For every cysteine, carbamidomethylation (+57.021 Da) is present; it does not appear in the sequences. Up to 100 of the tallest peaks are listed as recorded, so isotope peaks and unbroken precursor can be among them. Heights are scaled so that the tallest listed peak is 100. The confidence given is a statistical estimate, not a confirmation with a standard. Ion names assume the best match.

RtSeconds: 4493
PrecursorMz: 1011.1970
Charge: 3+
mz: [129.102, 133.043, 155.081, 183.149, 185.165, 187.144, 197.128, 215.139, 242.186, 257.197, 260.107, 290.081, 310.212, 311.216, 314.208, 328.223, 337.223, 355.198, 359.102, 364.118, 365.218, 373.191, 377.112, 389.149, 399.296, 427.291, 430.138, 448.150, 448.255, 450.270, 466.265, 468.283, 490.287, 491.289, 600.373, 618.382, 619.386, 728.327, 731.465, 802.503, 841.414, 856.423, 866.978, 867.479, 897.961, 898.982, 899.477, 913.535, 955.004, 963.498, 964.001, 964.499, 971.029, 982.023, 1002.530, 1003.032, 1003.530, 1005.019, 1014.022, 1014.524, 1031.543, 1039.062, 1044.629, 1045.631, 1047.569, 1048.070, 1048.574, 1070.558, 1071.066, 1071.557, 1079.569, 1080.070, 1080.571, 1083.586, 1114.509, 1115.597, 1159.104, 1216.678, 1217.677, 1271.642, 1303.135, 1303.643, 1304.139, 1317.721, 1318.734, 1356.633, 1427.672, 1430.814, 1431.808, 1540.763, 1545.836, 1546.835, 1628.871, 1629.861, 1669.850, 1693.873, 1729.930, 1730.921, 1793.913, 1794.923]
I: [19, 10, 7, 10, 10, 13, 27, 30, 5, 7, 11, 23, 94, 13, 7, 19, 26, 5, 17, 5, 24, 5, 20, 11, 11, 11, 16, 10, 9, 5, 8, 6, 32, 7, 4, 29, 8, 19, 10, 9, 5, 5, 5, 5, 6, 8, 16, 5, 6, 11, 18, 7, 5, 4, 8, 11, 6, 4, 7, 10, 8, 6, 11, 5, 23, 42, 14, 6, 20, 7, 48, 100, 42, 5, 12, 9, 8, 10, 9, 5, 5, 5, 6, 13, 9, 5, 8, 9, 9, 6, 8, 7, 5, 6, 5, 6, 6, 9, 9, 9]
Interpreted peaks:
1080.070,y20++ M+1
310.212,b3-H2O+
1079.569,y20++
1080.571,y20++ M+2
1048.070,y20-CH4SO++ M+1
490.287,y4+
215.139,b2+
618.382,y5+
197.128,b2-H2O+
365.218,int PGPI
1047.569,y20-CH4SO++
377.112,int CES
328.223,b3+
359.102,int CES-H2O
1048.574,y20-CH4SO++ M+2
187.144,a2+
1317.721,y12+
311.216,b3-H2O+ M+1
427.291,b4+
1044.629,y9+
399.296,a4+
389.149,int VCE
1003.032,y18++ M+1
1216.678,y11+
133.043,imm(C(cam))
448.150,int CESA
731.465,y6+
1794.923,y16+ M+1
802.503,y7+
1318.734,y12+ M+1
1793.913,y16+
1430.814,y13+
1431.808,y13+ M+1
1730.921,y16-CH4SO+ M+1
1217.677,y11+ M+1
466.265,int PGPIT
1545.836,y14+
619.386,y5+ M+1
1002.530,y18++
491.289,y4+ M+1
1546.835,y14+ M+1
314.208,int TLV
1729.930,y16-CH4SO+
1003.530,y18++ M+2
1304.139,y24++ M+2
1070.558,y20-H2O++
1629.861,y15-CH4SO+ M+1
364.118,int TM(ox)D
1303.643,y24++ M+1
1303.135,y24++
856.423,b8-H2O+
373.191,int LVC
1271.642,b24++
1628.871,y15-CH4SO+
1045.631,y9+ M+1
913.535,y8-H2O+
600.373,y5-H2O+
Proposed peptide: LTLVCESAPGPITM(ox)DLTGDLEALKKETI (secure, 99%)
Mods: oxidation on M14; Molecular formula: C131H223N31O46S2; Precursor mass error: +6.2 ppm; Intensity explained: 69%; Backbone bonds with an ion: 15 of 27; Protein's organism: Homo sapiens; Measured neutral mass: 3030.569 Da; Order taken from the database: L1-T2, C5-A8, P9-G10, P11-I12, T13-M14, G18-D19, L20-E21, K25-I28

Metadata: Biological source: Homo sapiens. Conditions of this sample: clinical group: histologically normal; time: adult; material: natural killer cells; extract: basic reversed-phase peptide fractionation; method: basic reversed-phase fractionation, LTQ Orbitrap Elite; fraction: 17. The peptide ions were fragmented by HCD.